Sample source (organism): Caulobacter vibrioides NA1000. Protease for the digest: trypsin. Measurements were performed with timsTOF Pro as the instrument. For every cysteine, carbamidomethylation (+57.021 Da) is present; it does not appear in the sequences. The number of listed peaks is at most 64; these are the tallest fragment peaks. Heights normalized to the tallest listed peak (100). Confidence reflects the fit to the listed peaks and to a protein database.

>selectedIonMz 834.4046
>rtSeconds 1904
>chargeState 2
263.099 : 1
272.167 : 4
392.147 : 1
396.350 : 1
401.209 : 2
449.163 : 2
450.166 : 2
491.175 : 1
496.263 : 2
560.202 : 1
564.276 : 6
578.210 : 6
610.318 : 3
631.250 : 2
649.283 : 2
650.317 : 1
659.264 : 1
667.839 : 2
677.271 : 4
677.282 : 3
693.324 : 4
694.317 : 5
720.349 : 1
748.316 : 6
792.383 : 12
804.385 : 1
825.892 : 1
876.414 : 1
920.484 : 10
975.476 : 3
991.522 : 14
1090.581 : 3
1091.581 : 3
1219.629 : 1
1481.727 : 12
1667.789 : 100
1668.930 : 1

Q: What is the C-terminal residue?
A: It is arginine (R).

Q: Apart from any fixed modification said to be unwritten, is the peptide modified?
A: No.

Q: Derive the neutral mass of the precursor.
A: The calculation (m/z − 1.00728) × 2 returns 1666.795 Da.

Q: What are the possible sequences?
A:
1. ADFDEVAKVEYEPR - probable, 90%

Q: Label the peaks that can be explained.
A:
* 272.167 = y2
* 401.209 = y3
* 564.276 = y4
* 693.324 = y5
* 792.383 = y6
* 920.484 = y7
* 991.522 = y8
* 496.263 = y8++
* 1090.581 = y9
* 1219.629 = y10
* 610.318 = y10++
* 667.839 = y11++
* 1481.727 = y12
* 449.163 = b4
* 578.210 = b5
* 677.282 = b6
* 748.316 = b7
* 876.414 = b8
* 975.476 = b9
* 560.202 = b5-H2O
* 659.264 = b6-H2O
* 649.283 = a6
* 825.892 = parent-NH3++
* 1667.789 = parent
* 392.147 = int(FDE)
* 1091.581 = y9 13C

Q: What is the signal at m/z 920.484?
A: m/z 920.484 represents y7, namely the last 7 residues (KVEYEPR), charge 1+.

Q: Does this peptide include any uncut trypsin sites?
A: missed=1; after K8.